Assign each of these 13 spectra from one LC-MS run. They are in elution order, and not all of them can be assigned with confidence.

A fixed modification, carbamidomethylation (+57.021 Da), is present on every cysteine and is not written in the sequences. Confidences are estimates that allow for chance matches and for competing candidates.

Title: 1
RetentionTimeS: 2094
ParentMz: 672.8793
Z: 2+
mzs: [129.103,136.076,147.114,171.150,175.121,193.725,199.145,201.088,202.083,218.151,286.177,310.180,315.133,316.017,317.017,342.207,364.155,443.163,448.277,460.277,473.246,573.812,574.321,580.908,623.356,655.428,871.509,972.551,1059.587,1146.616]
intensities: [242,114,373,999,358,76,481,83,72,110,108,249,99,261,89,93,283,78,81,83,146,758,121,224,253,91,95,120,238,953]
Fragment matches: 129.103 -> y1-H2O+ | 147.114 -> y1+ | 171.150 -> a2+ | 199.145 -> b2+ | 201.088 -> internal-EA | 218.151 -> y2+ | 286.177 -> b3+ | 573.812 -> y11++ | 655.428 -> y6+ | 871.509 -> y8+ | 972.551 -> y9+ | 1059.587 -> y10+ | 1146.616 -> y11+
Candidate peptides:
  VVSSTSEARPIAK | confident
PTMs: none; Elemental formula: C57H101N17O20; Measured neutral mass: 1343.744 Da

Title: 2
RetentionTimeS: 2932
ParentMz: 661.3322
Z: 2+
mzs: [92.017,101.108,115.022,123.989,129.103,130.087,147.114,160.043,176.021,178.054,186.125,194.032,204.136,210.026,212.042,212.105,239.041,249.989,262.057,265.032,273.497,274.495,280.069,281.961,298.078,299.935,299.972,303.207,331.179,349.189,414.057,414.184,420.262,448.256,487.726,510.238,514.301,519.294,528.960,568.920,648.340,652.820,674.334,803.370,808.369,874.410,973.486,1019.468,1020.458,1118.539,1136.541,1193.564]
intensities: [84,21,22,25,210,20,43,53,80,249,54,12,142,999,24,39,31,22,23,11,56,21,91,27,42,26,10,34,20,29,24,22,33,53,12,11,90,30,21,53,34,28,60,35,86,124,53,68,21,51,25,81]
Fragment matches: 101.108 -> a1+ | 129.103 -> y1-H2O+ | 130.087 -> y1-NH3+ | 147.114 -> y1+ | 186.125 -> b2+ | 204.136 -> y2+ | 303.207 -> y3+ | 331.179 -> b3-H2O+ | 349.189 -> b3+ | 420.262 -> a4+ | 448.256 -> b4+ | 510.238 -> b9++ | 514.301 -> y5+ | 519.294 -> b5+ | 648.340 -> b6+ | 652.820 -> p-NH3++ | 674.334 -> y6+ | 803.370 -> y7+ | 808.369 -> b7+ | 874.410 -> y8+ | 973.486 -> y9+ | 1019.468 -> b9+ | 1118.539 -> b10+ | 1136.541 -> y10+ | 1193.564 -> y11+
Candidate peptides:
  KGYVAECPNVGK | confident
PTMs: only the fixed ones; Elemental formula: C57H92N16O18S; Measured neutral mass: 1320.650 Da

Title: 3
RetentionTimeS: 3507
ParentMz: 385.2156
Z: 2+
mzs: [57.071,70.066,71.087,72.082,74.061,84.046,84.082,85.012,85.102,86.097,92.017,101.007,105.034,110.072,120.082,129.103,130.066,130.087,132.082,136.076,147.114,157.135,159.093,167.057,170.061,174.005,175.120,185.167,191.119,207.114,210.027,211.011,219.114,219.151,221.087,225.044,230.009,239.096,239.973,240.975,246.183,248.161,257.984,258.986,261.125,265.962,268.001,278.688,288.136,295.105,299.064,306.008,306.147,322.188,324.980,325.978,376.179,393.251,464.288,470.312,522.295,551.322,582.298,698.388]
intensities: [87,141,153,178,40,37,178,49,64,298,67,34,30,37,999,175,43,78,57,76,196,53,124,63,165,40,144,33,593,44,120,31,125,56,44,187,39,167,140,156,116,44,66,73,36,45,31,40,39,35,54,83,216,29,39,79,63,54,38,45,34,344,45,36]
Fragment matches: 72.082 -> immonium V | 84.082 -> immonium K-NH3 | 120.082 -> immonium F | 129.103 -> y1-H2O+ | 130.087 -> y1-NH3+ | 147.114 -> y1+ | 191.119 -> a2+ | 219.114 -> b2+ | 246.183 -> y2+ | 288.136 -> b3-H2O+ | 306.147 -> b3+ | 393.251 -> y3+ | 464.288 -> y4+ | 551.322 -> y5+ | 698.388 -> y6+
Candidate peptides:
  AFSAFVK | confident
PTMs: none; Elemental formula: C38H56N8O9; Measured neutral mass: 768.417 Da

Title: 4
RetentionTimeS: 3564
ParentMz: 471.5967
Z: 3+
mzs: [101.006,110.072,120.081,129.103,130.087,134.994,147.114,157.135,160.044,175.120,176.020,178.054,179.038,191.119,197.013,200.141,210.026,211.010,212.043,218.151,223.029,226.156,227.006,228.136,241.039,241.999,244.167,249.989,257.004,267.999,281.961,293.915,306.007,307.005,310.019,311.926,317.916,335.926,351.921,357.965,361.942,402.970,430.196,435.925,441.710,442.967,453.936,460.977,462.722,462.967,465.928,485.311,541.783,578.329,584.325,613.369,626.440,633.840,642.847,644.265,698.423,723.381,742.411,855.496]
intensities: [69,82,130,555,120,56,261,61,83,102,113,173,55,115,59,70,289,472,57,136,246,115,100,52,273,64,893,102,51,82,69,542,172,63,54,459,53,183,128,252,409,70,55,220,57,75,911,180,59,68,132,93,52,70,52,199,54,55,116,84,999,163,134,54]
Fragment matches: 129.103 -> y1-H2O+ | 130.087 -> y1-NH3+ | 147.114 -> y1+ | 200.141 -> y2-H2O+ | 218.151 -> y2+ | 430.196 -> b4+ | 465.928 -> p-NH3+++ | 485.311 -> y5+ | 541.783 -> b11++ | 578.329 -> y12++ | 613.369 -> y7+ | 633.840 -> b13++ | 642.847 -> y13++ | 742.411 -> y8+ | 855.496 -> y9+
Candidate peptides:
  KEGDKLEGAGPIAK | leaning
  KEGDKLEGAGPLAK | doubtful
Measured neutral mass: 1411.768 Da

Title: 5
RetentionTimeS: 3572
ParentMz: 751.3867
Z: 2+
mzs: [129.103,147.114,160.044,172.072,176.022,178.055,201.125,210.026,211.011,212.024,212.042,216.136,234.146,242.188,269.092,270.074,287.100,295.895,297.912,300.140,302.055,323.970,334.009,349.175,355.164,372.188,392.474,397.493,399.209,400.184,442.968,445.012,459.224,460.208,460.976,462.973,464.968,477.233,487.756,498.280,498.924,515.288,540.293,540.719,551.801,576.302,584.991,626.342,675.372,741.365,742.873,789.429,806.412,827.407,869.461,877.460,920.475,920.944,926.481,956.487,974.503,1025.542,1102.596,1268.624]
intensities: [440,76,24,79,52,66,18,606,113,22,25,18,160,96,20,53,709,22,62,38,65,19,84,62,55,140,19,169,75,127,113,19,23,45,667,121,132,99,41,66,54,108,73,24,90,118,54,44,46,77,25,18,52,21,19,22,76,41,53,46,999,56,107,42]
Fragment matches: 129.103 -> y1-H2O+ | 147.114 -> y1+ | 172.072 -> b2+ | 216.136 -> y2-H2O+ | 234.146 -> y2+ | 242.188 -> internal-LK | 269.092 -> b3-H2O+ | 270.074 -> b3-NH3+ | 287.100 -> b3+ | 300.140 -> internal-PAM | 349.175 -> y3+ | 372.188 -> a4+ | 399.209 -> internal-PAMV | 400.184 -> b4+ | 459.224 -> y4-H2O+ | 460.208 -> y4-NH3+ | 477.233 -> y4+ | 487.756 -> y9++ | 498.280 -> internal-PAMVV | 551.801 -> y10++ | 576.302 -> y5+ | 675.372 -> y6+ | 742.873 -> p-NH3++ | 806.412 -> y7+ | 827.407 -> b8+ | 877.460 -> y8+ | 926.481 -> b9+ | 956.487 -> y9-H2O+ | 974.503 -> y9+ | 1025.542 -> b10+ | 1102.596 -> y10+ | 1268.624 -> b12+
Candidate peptides:
  GNDLKPAMVVQDSK | confident
PTMs: none; Elemental formula: C63H108N18O22S; Measured neutral mass: 1500.759 Da

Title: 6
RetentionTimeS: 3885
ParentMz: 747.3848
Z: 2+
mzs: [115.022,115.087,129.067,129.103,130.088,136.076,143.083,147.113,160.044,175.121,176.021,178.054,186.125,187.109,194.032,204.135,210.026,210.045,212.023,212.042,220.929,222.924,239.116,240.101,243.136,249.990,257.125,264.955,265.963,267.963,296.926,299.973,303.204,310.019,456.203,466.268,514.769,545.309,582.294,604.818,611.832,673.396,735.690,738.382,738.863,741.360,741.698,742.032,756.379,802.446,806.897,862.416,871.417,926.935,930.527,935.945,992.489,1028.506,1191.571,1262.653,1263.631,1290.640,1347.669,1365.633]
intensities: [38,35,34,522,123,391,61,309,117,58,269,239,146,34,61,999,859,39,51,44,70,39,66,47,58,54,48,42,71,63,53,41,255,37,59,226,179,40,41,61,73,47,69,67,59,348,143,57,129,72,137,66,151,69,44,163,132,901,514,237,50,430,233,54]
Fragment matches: 115.087 -> a2+ | 129.103 -> y1-H2O+ | 130.088 -> y1-NH3+ | 136.076 -> immonium Y | 143.083 -> b2+ | 147.113 -> y1+ | 186.125 -> y2-H2O+ | 187.109 -> y2-NH3+ | 204.135 -> y2+ | 303.204 -> y3+ | 466.268 -> y4+ | 611.832 -> y11++ | 738.382 -> p-H2O++ | 1028.506 -> b10+ | 1191.571 -> b11+ | 1262.653 -> a12+ | 1290.640 -> b12+ | 1347.669 -> b13+
Candidate peptides:
  AAEGDRVTIDYVGK | fairly confident
PTMs: none; Elemental formula: C64H104N18O23; Measured neutral mass: 1492.755 Da

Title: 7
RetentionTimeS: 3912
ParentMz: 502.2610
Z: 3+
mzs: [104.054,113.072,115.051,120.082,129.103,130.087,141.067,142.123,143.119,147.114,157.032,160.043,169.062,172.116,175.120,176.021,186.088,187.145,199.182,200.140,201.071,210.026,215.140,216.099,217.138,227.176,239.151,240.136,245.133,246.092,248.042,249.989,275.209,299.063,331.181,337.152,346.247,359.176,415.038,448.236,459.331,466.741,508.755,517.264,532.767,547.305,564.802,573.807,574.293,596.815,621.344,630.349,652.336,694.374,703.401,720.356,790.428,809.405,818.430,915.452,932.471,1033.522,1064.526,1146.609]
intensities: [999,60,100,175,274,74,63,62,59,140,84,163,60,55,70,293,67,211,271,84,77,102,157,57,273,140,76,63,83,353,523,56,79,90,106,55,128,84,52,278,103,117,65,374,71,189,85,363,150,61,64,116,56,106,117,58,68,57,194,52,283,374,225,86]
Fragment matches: 104.054 -> immonium M | 115.051 -> b2+ | 129.103 -> y1-H2O+ | 130.087 -> y1-NH3+ | 147.114 -> y1+ | 187.145 -> internal-LT-CO | 199.182 -> internal-IL-CO | 200.140 -> internal-AK | 215.140 -> internal-LT | 216.099 -> internal-TN | 217.138 -> internal-MI-CO | 227.176 -> internal-IL | 245.133 -> internal-MI | 246.092 -> b3+ | 275.209 -> y2+ | 331.181 -> a4+ | 346.247 -> y3+ | 359.176 -> b4+ | 459.331 -> y4+ | 466.741 -> y8++ | 508.755 -> y9-NH3++ | 517.264 -> y9++ | 564.802 -> y10-H2O++ | 573.807 -> y10++ | 621.344 -> y11-H2O++ | 630.349 -> y11++ | 703.401 -> y6+ | 818.430 -> y7+ | 915.452 -> y8-NH3+ | 932.471 -> y8+ | 1033.522 -> y9+ | 1146.609 -> y10+
Candidate peptides:
  GGMILTNDEDLAKK | tentative
  GGMILTNDEDIAKK | tentative
Measured neutral mass: 1503.761 Da
Probably mixed in: ANQKPGTDFVCIR, 3+, precursor 502.59. Ions: 175.120 -> y1+ | 186.088 -> b2+ | 448.236 -> y3+ | 547.305 -> y4+ | 694.374 -> y5+ | 809.405 -> y6+ | 1064.526 -> y9+

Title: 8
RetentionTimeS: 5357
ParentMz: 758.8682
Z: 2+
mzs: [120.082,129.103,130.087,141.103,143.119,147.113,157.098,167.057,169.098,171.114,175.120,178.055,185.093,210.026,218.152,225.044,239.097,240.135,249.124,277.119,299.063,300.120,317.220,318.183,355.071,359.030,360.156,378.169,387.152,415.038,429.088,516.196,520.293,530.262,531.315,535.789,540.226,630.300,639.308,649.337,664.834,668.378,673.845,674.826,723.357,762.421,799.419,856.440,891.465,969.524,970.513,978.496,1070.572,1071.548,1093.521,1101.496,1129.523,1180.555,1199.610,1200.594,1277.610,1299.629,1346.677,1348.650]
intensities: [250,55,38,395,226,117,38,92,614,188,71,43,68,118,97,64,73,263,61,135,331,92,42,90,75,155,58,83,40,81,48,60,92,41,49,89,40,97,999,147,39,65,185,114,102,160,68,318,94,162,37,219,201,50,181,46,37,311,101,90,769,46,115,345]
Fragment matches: 141.103 -> a2+ | 157.098 -> internal-PS-CO | 169.098 -> b2+ | 175.120 -> y1+ | 185.093 -> internal-PS | 240.135 -> b3+ | 300.120 -> internal-PSD | 387.152 -> internal-PSDS | 516.196 -> internal-PSDSE | 520.293 -> y4+ | 630.300 -> y11-H2O++ | 639.308 -> y11++ | 649.337 -> y5+ | 674.826 -> y12++ | 723.357 -> y13++ | 762.421 -> y6+ | 891.465 -> y7+ | 978.496 -> y8+ | 1093.521 -> y9+ | 1180.555 -> y10+ | 1277.610 -> y11+ | 1348.650 -> y12+
Candidate peptides:
  APAPSDSEIETMLR | confident
PTMs: none; Elemental formula: C63H105N17O24S; Measured neutral mass: 1515.722 Da
Probably mixed in: AVFETLGMHDVVAK, 2+, precursor 758.90. Ions: 147.113 -> y1+ | 171.114 -> b2+ | 218.152 -> y2+ | 317.220 -> y3+ | 318.183 -> b3+ | 531.315 -> y5+ | 668.378 -> y6+ | 799.419 -> y7+ | 856.440 -> y8+ | 969.524 -> y9+ | 1070.572 -> y10+ | 1199.610 -> y11+ | 1346.677 -> y12+

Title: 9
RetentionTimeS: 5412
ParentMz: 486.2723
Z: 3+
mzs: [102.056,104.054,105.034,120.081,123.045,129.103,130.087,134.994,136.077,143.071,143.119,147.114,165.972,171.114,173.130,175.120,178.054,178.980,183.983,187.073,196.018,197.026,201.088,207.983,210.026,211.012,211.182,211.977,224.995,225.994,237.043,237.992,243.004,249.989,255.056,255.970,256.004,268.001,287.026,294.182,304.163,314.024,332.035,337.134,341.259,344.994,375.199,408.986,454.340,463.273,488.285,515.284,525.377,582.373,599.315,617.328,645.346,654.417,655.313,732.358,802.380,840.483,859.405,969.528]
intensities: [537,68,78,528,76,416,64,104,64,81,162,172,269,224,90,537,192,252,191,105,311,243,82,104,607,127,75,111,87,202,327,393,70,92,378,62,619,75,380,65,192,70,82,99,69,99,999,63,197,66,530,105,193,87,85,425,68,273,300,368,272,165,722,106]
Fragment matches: 102.056 -> immonium E | 175.120 -> y1+ | 304.163 -> y2+ | 341.259 -> b3+ | 375.199 -> y3+ | 454.340 -> b4+ | 488.285 -> y4+ | 525.377 -> b5+ | 599.315 -> y5-H2O+ | 617.328 -> y5+ | 654.417 -> b6+ | 732.358 -> y6+ | 840.483 -> b8+ | 969.528 -> b9+
Candidate peptides:
  KVLLAEADELAER | confident
PTMs: none; Elemental formula: C63H109N17O22; Measured neutral mass: 1455.795 Da

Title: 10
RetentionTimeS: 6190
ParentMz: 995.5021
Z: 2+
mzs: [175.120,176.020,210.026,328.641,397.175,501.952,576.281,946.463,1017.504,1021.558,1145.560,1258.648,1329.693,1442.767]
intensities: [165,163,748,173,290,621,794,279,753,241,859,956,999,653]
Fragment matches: 175.120 -> y1+ | 576.281 -> y5+ | 946.463 -> y8+ | 1017.504 -> y9+ | 1145.560 -> y10+ | 1258.648 -> y11+ | 1329.693 -> y12+ | 1442.767 -> y13+
Candidate peptides:
  ANQSFLALQAQLEGTENR | fairly confident
PTMs: none; Elemental formula: C84H136N26O30; Measured neutral mass: 1988.990 Da

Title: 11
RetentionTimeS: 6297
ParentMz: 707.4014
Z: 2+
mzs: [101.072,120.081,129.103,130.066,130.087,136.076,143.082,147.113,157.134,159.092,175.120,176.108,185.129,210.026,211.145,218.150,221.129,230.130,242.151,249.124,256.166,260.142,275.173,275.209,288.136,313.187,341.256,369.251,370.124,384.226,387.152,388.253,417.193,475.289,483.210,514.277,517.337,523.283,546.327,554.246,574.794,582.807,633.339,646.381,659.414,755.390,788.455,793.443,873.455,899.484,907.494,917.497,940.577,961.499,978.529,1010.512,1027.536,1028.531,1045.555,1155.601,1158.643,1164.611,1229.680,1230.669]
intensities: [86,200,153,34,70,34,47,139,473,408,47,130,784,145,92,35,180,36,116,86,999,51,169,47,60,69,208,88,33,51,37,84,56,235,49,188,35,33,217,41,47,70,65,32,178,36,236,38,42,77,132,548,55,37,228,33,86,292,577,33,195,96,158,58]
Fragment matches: 101.072 -> immonium Q | 129.103 -> y1-H2O+ | 130.087 -> y1-NH3+ | 143.082 -> internal-AA | 147.113 -> y1+ | 157.134 -> a2+ | 185.129 -> b2+ | 218.150 -> y2+ | 242.151 -> internal-IQ | 256.166 -> b3+ | 275.173 -> y3+ | 313.187 -> internal-AIQ | 341.256 -> a4+ | 369.251 -> b4+ | 384.226 -> internal-AAIQ | 387.152 -> internal-QEE | 388.253 -> y4+ | 475.289 -> y5+ | 514.277 -> y10-H2O++ | 523.283 -> y10++ | 546.327 -> y6+ | 659.414 -> y7+ | 755.390 -> b7+ | 788.455 -> y8+ | 899.484 -> y9-H2O+ | 917.497 -> y9+ | 1027.536 -> y10-H2O+ | 1028.531 -> y10-NH3+ | 1045.555 -> y10+ | 1158.643 -> y11+ | 1229.680 -> y12+
Candidate peptides:
  LAAIQEELASLGAK | confident
PTMs: none; Elemental formula: C62H108N16O21; Measured neutral mass: 1412.788 Da

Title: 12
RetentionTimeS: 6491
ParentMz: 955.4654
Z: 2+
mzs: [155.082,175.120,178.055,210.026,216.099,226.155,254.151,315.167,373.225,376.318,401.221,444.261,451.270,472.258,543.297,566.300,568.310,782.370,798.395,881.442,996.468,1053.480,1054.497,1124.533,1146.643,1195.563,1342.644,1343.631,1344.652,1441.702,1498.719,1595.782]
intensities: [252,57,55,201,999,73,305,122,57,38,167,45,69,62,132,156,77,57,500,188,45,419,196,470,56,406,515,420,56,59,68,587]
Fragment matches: 155.082 -> internal-PG | 175.120 -> y1+ | 216.099 -> b2+ | 254.151 -> internal-VPG | 315.167 -> b3+ | 401.221 -> internal-PGVF | 451.270 -> y3+ | 472.258 -> internal-PGVFA | 543.297 -> internal-PGVFAA | 566.300 -> y4+ | 568.310 -> b6+ | 782.370 -> y6+ | 798.395 -> y15++ | 881.442 -> y7+ | 996.468 -> y8+ | 1053.480 -> y9+ | 1124.533 -> y10+ | 1195.563 -> y11+ | 1342.644 -> y12+ | 1344.652 -> b14+ | 1441.702 -> y13+ | 1498.719 -> y14+ | 1595.782 -> y15+
Candidate peptides:
  TNVPGVFAAGDVTDDIYR | confident
PTMs: none; Elemental formula: C84H128N22O29; Measured neutral mass: 1908.916 Da

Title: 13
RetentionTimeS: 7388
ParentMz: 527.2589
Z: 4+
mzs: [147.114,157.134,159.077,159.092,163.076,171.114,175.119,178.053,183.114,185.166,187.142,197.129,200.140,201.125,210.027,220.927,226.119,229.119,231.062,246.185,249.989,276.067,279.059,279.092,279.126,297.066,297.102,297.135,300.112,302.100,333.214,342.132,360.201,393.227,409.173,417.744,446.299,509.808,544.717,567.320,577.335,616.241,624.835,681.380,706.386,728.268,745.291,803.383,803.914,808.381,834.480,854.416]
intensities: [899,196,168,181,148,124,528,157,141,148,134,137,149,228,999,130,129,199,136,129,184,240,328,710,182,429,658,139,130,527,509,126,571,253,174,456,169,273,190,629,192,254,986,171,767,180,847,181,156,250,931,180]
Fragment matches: 147.114 -> y1+ | 183.114 -> internal-IS-H2O | 201.125 -> internal-IS | 229.119 -> internal-LD | 231.062 -> internal-DD | 246.185 -> y2+ | 276.067 -> b2+ | 300.112 -> b5-NH3++ | 302.100 -> internal-DDA | 333.214 -> y3+ | 342.132 -> internal-PDE | 417.744 -> y7++ | 446.299 -> y4+ | 509.808 -> y9++ | 544.717 -> b9++ | 567.320 -> y10++ | 577.335 -> y5+ | 616.241 -> b5+ | 624.835 -> y11++ | 681.380 -> y12++ | 706.386 -> y6+ | 728.268 -> b6-NH3+ | 745.291 -> b6+ | 834.480 -> y7+
Candidate peptides:
  CDKPDELDDAIKEMISVK | confident
PTMs: only the fixed ones; Elemental formula: C88H148N22O33S2; Measured neutral mass: 2105.006 Da

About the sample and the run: The enzyme used for digestion was trypsin. Data were collected on Q Exactive.